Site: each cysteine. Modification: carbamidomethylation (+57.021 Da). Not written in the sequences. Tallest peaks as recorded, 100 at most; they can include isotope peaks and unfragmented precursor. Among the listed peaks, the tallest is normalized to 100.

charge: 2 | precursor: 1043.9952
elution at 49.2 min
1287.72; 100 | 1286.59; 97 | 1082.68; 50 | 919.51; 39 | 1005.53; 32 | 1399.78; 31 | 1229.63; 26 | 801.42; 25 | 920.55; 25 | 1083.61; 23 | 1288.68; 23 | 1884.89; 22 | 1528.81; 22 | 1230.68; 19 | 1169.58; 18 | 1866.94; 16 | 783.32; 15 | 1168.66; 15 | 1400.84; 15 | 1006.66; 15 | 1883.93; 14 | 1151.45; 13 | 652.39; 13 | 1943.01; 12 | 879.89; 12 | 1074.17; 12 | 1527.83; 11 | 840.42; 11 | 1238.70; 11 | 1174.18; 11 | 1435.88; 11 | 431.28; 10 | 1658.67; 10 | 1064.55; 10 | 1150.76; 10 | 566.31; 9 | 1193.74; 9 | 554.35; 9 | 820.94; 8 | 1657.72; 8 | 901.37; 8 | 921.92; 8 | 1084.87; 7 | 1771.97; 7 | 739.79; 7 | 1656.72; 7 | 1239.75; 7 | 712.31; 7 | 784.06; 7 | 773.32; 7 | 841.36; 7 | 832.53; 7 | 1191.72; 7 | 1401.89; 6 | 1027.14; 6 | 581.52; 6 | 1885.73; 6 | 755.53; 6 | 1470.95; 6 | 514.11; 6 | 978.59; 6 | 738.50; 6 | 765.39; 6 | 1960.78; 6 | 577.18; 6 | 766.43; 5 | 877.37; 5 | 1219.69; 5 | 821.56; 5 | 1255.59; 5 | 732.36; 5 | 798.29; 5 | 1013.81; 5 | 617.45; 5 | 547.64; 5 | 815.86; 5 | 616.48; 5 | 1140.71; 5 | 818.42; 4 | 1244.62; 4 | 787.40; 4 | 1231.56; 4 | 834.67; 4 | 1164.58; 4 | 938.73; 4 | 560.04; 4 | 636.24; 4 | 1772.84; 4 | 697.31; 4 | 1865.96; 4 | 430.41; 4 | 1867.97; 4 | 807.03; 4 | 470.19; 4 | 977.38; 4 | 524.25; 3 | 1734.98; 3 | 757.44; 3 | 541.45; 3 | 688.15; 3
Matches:
1) AEETEGALGFYSTDGELLGK | 99%
Modifications: none; Elemental formula: C91H139N21O35; Calculated mass: 2085.9742 Da; Precursor mass error: +0.8 ppm; Cleavages seen: 13 of 19; Organism: Acanthamoeba castellanii; Measured neutral mass: 2085.976 Da; Termini: one end was not made by the enzyme; Order taken from the database: A1-T4, T13-D14, G19-K20
Fragment matches: y4+ (430.41); b4+ (431.28); y5-H2O+ (541.45); y6+ (616.48); b6+ (617.45); b8-H2O+ (783.32); b8+ (801.42); y8+ (832.53); b9-H2O+ (840.42); b9-H2O+ isotope (841.36); y9+ (919.51); y9+ isotope (920.55); b10+ (1005.53); b10+ isotope (1006.66); y10-H2O+ (1064.55); y10+ (1082.68); y10+ isotope (1083.61); b11+ (1168.66); y11+ (1229.63); y11+ isotope (1230.68); b12+ (1255.59); y12+ (1286.59); y13+ (1399.78); y13+ isotope (1400.84); y14+ (1470.95); y15+ (1527.83); b15+ (1528.81); b16+ (1657.72); b16+ isotope (1658.67); b18-H2O+ (1865.96); b18+ (1883.93)

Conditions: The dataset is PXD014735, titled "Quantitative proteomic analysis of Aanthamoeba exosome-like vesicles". The sample analysed here came from Acanthamoeba castellanii. Experimental condition: strain: ATCC 30010; material: extracellular vesicles from culture supernatant; medium: PYG medium (proteose peptone yeast extract glucose); extract: exosome-like vesicle protein, trypsin digest, desalted. The protein sample was treated with trypsin for digestion. Mass spectrometer LTQ Orbitrap, fragmentation CID. Low-resolution MS/MS; allow 0.5 m/z on fragment masses.